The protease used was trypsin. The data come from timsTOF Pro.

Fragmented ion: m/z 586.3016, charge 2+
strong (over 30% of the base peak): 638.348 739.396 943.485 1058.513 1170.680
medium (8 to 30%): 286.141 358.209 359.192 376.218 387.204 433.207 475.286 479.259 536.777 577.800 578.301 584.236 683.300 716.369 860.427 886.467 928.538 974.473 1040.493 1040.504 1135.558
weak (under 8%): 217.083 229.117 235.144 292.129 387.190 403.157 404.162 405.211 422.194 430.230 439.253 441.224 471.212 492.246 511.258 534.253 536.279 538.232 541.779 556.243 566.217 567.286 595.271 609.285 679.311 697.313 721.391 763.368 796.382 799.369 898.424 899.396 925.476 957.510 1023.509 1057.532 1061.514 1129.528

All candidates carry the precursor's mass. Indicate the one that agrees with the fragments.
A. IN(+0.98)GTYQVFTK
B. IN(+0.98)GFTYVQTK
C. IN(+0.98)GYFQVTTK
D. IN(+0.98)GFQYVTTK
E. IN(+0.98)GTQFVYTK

Choose B, IN(+0.98)GFTYVQTK. Count the b and y ions that match: 6 for A, 13 for B, 5 for C, 7 for D and 6 for E.

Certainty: 98%
Annotation:
- 229.12: b2
- 286.14: b3
- 358.21: y3-H2O
- 359.19: y3-NH3
- 376.22: y3
- 405.21: a4
- 433.21: b4
- 475.29: y4
- 492.25: int(TYVQ)
- 534.25: b5
- 638.35: y5
- 679.31: b6-H2O
- 697.31: b6
- 721.39: y6-H2O
- 739.40: y6
- 796.38: b7
- 886.47: y7
- 925.48: y8-H2O
- 943.49: y8
- 1040.50: y9-H2O
- 1058.51: y9